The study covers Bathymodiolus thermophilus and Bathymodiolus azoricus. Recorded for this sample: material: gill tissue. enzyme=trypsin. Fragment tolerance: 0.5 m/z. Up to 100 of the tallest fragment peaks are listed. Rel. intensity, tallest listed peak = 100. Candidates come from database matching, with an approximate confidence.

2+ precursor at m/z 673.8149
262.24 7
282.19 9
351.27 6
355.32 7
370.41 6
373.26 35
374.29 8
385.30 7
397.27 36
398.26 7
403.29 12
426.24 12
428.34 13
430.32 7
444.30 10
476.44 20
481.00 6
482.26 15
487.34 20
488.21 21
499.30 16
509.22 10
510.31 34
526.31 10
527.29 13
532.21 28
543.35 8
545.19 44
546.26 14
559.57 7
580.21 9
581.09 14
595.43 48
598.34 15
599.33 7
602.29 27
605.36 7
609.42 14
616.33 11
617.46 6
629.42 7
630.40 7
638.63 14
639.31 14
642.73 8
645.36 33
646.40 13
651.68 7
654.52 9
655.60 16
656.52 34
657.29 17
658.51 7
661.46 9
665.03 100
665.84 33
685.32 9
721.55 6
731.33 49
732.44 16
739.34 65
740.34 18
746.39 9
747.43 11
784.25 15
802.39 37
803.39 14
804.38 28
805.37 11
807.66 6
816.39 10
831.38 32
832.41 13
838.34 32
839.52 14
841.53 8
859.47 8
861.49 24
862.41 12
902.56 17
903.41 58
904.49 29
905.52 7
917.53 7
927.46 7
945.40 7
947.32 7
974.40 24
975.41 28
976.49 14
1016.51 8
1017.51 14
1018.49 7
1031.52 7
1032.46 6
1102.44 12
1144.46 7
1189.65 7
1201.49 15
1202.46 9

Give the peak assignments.
m/z 373.26: y3
m/z 488.21: y4
m/z 731.33: y6
m/z 802.39: y7
m/z 903.41: y8
m/z 1016.51: y9
m/z 444.30: b5
m/z 616.33: b7
m/z 859.47: b9
m/z 974.40: b10
m/z 426.24: b5-H2O
m/z 598.34: b7-H2O
m/z 527.29: b6-H2O or y5-H2O
m/z 545.19: y5 or b6
m/z 784.25: b8-H2O or y7-H2O
m/z 665.03: p-H2O²⁺
m/z 374.29: y3+i
m/z 599.33: b7-H2O+i
m/z 732.44: y6+i
m/z 803.39: y7+i
m/z 904.49: y8+i

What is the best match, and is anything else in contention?
ADGSITAWGDPEK, probability 0.99

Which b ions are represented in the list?
b5, b7, b9 and b10.

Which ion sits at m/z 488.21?
m/z 488.21, ion y4, the last 4 residues (DPEK), charge 1+.

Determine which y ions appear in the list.
y3, y4, y6, y7, y8 and y9.

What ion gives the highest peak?
What appears at m/z 665.03 is p-H2O²⁺, namely the whole peptide after loss of water.